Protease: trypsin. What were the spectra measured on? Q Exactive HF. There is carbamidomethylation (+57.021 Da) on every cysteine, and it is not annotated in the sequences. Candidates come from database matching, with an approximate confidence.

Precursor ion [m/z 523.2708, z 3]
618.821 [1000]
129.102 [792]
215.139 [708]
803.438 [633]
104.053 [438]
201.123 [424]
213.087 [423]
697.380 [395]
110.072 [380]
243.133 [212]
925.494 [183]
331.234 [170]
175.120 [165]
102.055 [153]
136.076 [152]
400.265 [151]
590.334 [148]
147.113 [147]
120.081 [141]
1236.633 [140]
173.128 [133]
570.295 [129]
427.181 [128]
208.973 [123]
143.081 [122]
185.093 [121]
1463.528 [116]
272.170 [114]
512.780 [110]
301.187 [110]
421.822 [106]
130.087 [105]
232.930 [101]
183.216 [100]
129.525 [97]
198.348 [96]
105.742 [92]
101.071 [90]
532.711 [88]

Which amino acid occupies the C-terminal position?
Lysine, symbol K.

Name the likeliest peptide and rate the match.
{"ISMPDVDLHMKGPK": "99%"}

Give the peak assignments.
147.113 [y1], 301.187 [y3], 697.380 [y6], 925.494 [y8], 512.780 [y9 2+], 570.295 [y10 2+], 1236.633 [y11], 618.821 [y11 2+], 201.123 [b2], 129.102 [y1-H2O], 130.087 [y1-NH3], 173.128 [a2], 185.093 [internal PD-CO], 213.087 [internal PD], 427.181 [internal PDVD], 104.053 [M immonium], 110.072 [H immonium]

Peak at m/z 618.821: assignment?
The peak at m/z 618.821 is the ion y11 2+, which here means the last 11 residues (PDVDLHMKGPK), charge 2+.

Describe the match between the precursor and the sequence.
m/z calculated: 523.2705. Resulting error: +0.5 ppm.

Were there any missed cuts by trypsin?
Count: 1. Location: after K11.

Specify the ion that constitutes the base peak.
The peak at m/z 618.821 is y11 2+: the last 11 residues (PDVDLHMKGPK), charge 2+.